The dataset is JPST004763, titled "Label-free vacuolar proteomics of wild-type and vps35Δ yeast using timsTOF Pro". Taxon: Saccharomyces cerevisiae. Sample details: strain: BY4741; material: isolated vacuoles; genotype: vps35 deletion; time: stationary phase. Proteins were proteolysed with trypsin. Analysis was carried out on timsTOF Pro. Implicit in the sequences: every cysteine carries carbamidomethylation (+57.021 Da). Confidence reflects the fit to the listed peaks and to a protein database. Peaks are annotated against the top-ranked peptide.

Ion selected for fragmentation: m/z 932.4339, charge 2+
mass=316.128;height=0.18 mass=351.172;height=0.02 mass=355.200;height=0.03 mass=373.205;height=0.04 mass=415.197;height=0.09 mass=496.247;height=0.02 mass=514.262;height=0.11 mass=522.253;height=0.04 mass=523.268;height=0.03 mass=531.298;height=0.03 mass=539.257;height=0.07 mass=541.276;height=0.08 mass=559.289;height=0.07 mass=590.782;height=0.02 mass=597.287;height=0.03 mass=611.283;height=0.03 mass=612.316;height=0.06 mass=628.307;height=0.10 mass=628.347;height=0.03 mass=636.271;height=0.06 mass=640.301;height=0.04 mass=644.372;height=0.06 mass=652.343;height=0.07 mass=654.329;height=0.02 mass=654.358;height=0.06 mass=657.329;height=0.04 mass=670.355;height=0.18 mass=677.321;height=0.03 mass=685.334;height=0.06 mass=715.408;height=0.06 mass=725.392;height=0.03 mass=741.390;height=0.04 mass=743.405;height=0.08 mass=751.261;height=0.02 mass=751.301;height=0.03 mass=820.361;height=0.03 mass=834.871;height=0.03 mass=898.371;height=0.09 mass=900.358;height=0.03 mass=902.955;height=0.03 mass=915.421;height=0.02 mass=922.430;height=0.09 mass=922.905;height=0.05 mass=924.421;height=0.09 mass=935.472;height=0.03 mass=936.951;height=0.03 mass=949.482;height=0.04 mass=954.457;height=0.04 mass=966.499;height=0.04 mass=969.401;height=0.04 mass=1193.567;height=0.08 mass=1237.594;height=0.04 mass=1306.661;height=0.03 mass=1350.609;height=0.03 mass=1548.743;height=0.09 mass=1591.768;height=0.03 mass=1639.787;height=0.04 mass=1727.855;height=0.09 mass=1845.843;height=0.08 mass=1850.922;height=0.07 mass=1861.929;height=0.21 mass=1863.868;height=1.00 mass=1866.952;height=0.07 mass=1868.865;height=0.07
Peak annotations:
y5 636.27
y6 +D 751.30
y7 +F 898.37
y8 +A 969.40
y12 1350.61
y14 +VV 1548.74
b2 +WE 316.13
b3 +V 415.20
b4 +V 514.26
b5 +N 628.31
b6 +G 685.33
b9 +PLA 966.50
b4-H2O 496.25
b5-NH3 611.28
b9-NH3 949.48
a6 657.33
p 1863.87
Sequences that fit: {"WEVVNGPLAFDSMENR": "99%"}
Precursor error: -4.8 ppm; Explained intensity: 45%; Species: Saccharomyces cerevisiae